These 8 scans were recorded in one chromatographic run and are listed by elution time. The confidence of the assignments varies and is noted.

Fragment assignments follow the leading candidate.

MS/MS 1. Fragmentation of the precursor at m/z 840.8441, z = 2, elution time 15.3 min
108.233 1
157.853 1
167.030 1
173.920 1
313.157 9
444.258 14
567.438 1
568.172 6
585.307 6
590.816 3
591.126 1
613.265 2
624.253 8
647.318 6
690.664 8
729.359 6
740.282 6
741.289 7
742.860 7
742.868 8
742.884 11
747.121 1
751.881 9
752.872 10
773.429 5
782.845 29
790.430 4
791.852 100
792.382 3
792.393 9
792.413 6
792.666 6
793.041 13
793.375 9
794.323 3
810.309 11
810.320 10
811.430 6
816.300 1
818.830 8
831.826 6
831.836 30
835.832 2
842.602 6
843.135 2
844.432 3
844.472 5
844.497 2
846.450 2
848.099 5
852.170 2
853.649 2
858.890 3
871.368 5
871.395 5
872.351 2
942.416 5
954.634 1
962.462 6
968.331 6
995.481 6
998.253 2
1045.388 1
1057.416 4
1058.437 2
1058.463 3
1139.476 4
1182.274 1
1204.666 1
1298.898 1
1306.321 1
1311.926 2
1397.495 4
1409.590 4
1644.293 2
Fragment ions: 444.258 -> y4; 624.253 -> b5; 791.852 -> precursor-H3PO4++; 810.309 -> b7; 831.836 -> precursor-H2O++; 844.432 -> y8-H3PO4; 871.368 -> y7; 942.416 -> y8; 1057.416 -> y9
Peptide matches:
  RKGS[Phospho]DDAPYS[Phospho]PTAR [0.85]

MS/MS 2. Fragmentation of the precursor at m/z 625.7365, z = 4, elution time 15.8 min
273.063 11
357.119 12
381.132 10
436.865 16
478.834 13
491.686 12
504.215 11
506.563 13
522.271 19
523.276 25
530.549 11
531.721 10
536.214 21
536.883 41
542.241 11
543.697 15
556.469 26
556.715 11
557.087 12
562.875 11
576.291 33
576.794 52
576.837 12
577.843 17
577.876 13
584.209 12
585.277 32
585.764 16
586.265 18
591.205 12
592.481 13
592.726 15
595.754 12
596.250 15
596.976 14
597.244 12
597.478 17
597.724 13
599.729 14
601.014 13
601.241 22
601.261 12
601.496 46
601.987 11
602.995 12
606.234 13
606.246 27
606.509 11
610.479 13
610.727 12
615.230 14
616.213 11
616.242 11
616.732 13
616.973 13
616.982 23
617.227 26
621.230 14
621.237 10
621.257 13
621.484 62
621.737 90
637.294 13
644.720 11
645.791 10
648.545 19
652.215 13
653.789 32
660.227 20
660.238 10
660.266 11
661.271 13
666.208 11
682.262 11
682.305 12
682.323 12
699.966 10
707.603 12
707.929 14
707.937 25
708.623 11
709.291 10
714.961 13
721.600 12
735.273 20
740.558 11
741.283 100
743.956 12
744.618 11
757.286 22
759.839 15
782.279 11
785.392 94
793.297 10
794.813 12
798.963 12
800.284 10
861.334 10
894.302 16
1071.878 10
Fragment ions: 381.132 -> b5-H2O++; 522.271 -> y4; 536.214 -> y13+++; 596.976 -> y18++++; 601.241 -> precursor-H3PO4++++; 601.496 -> precursor-H3PO4++++ M+1; 621.237 -> precursor-H2O++++; 621.484 -> precursor-NH3++++; 621.737 -> precursor-NH3++++ M+1; 637.294 -> y5; 653.789 -> y11++; 660.227 -> b15+++; 666.208 -> b9++; 682.305 -> y12++; 794.813 -> y13-H2O++; 861.334 -> y14++; 894.302 -> b6
Peptide matches:
  DY[Phospho]TYRDY[Phospho]GHSSSRDDYPSR [0.45]
  DYTY[Phospho]RDY[Phospho]GHSSSRDDYPSR [0.40]
Localization is not certain.

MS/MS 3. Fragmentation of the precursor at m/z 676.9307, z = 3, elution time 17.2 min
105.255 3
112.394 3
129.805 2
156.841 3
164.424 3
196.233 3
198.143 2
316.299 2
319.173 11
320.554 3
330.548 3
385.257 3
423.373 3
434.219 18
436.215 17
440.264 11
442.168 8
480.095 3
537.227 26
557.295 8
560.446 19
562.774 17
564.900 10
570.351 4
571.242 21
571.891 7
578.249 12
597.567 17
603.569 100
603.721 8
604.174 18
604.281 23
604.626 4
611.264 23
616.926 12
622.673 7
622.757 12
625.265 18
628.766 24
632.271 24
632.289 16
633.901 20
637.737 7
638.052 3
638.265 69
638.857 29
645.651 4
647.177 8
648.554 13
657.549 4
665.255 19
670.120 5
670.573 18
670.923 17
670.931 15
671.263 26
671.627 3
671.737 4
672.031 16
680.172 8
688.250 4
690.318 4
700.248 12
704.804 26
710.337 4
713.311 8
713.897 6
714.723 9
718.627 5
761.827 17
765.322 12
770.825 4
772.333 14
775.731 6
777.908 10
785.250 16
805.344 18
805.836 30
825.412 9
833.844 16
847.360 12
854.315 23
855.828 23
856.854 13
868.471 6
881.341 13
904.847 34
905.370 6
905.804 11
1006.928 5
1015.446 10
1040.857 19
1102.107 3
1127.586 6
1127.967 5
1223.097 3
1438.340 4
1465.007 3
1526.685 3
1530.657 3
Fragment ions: 434.219 -> y8++; 440.264 -> y4-NH3; 603.569 -> y15+++; 604.174 -> b5; 670.923 -> precursor-H2O+++; 671.263 -> precursor-NH3+++; 704.804 -> y12-NH3++; 713.311 -> y12++; 761.827 -> y13-H2O++; 770.825 -> y13++; 805.344 -> y14-H3PO4++; 854.315 -> y14++; 904.847 -> y15++
Peptide matches:
  GYTS[Phospho]DSEVY[Phospho]TDHGRPGK [0.75]
  GY[Phospho]TSDSEVY[Phospho]TDHGRPGK [0.10]
Localization is not certain.

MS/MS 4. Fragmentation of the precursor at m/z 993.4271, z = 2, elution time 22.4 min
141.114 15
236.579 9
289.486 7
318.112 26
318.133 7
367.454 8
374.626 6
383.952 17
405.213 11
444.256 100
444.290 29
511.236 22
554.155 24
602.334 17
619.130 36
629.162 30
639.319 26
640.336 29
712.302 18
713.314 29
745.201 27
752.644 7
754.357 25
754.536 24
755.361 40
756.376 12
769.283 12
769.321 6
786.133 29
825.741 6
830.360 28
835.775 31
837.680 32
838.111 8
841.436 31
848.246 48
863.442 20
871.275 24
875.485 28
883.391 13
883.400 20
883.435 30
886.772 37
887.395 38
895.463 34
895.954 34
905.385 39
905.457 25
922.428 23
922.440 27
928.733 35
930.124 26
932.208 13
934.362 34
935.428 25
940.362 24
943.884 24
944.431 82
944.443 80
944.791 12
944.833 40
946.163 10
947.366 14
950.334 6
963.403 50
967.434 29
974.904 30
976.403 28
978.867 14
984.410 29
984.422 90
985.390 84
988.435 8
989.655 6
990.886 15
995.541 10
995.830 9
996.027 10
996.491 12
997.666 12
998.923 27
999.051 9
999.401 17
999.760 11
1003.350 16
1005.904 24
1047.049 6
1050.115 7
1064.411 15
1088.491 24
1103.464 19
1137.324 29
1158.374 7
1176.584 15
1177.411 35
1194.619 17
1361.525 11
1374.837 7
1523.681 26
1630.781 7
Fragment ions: 444.256 -> y4; 511.236 -> b4; 712.302 -> y6; 754.357 -> b6; 883.400 -> b7; 922.440 -> y8; 944.431 -> precursor-H3PO4++; 984.422 -> precursor-H2O++; 1064.411 -> b8; 1103.464 -> y9; 1176.584 -> b10-H3PO4
Peptide matches:
  MHIEKDET[Phospho]PLST[Phospho]PTAR [0.70]
  MHIEKDET[Phospho]PLS[Phospho]TPTAR [0.15]
Localization is not certain.

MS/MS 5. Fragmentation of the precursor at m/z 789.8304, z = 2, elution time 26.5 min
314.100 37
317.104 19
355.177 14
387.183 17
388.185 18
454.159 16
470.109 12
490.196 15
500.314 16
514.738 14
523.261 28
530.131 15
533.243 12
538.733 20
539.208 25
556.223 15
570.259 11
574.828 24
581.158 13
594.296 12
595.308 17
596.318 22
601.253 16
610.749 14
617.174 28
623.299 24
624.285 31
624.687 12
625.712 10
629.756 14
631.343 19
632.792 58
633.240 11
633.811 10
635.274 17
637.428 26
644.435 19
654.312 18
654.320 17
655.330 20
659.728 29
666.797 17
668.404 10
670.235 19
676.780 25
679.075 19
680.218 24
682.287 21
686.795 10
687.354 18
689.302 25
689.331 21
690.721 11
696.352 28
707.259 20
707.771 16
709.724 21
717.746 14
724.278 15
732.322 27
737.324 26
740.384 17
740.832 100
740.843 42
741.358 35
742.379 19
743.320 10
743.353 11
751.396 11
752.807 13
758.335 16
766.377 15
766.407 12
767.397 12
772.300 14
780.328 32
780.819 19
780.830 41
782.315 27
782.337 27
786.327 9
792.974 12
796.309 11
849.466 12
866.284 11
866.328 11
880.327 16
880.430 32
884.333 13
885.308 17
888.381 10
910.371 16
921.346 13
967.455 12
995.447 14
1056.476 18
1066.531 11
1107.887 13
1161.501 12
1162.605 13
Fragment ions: 523.261 -> y4; 594.296 -> y5; 601.253 -> b6-H3PO4; 629.756 -> y11-NH3++; 632.792 -> y12-H3PO4++; 740.832 -> precursor-H3PO4++; 766.377 -> y7; 780.819 -> precursor-H2O++; 786.327 -> b8-H3PO4; 866.284 -> b8-H2O; 880.430 -> y8; 995.447 -> y9
Peptide matches:
  SESLS[Phospho]DNATAFSNR [0.55]
  SES[Phospho]LSDNATAFSNR [0.30]
  S[Phospho]ESLSDNATAFSNR [0.15]
Localization is not certain.

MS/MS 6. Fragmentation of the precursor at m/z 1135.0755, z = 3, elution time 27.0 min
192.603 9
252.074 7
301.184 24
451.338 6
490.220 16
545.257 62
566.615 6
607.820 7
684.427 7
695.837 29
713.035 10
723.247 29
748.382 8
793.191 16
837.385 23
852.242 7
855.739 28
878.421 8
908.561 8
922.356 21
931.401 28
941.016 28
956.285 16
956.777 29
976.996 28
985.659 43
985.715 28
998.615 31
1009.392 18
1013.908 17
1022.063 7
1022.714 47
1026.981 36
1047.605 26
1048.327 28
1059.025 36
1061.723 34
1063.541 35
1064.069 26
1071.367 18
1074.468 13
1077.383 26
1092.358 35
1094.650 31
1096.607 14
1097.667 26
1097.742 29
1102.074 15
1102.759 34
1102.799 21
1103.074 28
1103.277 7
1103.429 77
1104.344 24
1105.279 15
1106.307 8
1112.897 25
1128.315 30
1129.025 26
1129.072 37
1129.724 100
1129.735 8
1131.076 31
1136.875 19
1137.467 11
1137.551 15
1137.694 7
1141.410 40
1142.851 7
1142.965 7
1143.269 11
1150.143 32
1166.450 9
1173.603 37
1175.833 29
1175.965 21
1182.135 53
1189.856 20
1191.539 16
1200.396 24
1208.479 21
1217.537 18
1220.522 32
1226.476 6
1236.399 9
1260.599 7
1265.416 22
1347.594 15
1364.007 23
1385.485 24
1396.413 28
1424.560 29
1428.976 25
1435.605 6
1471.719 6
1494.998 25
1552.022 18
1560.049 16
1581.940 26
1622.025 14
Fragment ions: 301.184 -> y3; 545.257 -> y5; 931.401 -> b17-H3PO4++; 956.285 -> y16++; 1071.367 -> y9; 1129.072 -> precursor-H2O+++; 1200.396 -> y10; 1552.022 -> b26++
Peptide matches:
  DLGHPVEEEDELES[Phospho]GDQEDEDDES[Phospho]EDPGK [0.60]

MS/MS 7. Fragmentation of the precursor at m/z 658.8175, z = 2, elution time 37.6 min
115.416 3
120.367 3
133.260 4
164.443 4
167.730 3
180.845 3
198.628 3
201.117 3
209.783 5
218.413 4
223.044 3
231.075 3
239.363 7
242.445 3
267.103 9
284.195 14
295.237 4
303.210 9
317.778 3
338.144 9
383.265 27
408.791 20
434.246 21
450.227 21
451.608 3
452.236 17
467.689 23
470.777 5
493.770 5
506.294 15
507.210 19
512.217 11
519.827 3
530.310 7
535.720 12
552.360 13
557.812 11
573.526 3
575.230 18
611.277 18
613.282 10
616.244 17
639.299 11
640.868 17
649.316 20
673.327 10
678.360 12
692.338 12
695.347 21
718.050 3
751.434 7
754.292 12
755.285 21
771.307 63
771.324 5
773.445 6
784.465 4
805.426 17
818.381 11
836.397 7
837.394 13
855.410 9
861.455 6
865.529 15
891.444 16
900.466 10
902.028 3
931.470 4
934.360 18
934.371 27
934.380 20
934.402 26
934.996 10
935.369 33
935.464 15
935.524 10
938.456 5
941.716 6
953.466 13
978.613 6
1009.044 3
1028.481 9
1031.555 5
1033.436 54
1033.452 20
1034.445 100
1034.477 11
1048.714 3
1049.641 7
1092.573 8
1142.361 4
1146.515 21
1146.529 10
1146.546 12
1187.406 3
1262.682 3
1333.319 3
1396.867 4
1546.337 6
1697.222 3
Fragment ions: 284.195 -> b3; 383.265 -> b4; 467.689 -> y7++; 512.217 -> y4; 611.277 -> y5; 673.327 -> y6-H3PO4; 754.292 -> y6-NH3; 771.307 -> y6; 805.426 -> b7; 836.397 -> y7-H3PO4; 934.371 -> y7; 935.464 -> y8-H3PO4; 1033.436 -> y8; 1146.529 -> y9
Peptide matches:
  GLIVYC[Carbamidomethyl]VTS[Phospho]PK [0.90]
  GLIVYC[Carbamidomethyl]VT[Phospho]SPK [0.05]
Localization is not certain.

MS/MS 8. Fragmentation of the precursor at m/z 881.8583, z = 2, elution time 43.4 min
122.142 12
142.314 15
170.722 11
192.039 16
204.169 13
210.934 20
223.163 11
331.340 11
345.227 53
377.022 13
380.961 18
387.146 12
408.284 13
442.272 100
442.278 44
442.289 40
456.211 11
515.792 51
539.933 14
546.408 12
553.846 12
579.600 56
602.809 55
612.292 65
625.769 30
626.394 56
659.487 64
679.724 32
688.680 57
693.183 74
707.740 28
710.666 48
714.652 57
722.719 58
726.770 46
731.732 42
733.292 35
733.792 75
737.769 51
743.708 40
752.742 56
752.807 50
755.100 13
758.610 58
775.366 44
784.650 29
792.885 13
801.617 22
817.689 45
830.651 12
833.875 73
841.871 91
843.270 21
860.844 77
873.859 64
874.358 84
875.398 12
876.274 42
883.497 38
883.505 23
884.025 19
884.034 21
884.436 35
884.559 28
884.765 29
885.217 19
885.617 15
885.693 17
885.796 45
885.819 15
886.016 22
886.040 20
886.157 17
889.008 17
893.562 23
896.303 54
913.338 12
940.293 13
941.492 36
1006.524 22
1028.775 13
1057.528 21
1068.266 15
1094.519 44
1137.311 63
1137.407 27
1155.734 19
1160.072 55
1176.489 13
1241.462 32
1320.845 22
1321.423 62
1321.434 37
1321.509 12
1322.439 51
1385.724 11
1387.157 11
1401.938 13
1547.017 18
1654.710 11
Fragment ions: 345.227 -> y3; 442.278 -> y4; 626.394 -> y6; 733.292 -> y11++; 876.274 -> b6-H2O; 1137.311 -> b7; 1321.434 -> b9; 1322.439 -> b9 M+1
Peptide matches:
  [Gln->pyro-Glu]-QWY[Phospho]ESHY[Phospho]ALPLGR [0.75]
  [Gln->pyro-Glu]-QWY[Phospho]ES[Phospho]HYALPLGR [0.10]
Localization is not certain.

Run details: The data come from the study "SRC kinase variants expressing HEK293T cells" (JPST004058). Sample from Homo sapiens. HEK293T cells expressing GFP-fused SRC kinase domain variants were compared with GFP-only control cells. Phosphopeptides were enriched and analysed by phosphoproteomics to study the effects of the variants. The enzyme used for digestion was trypsin.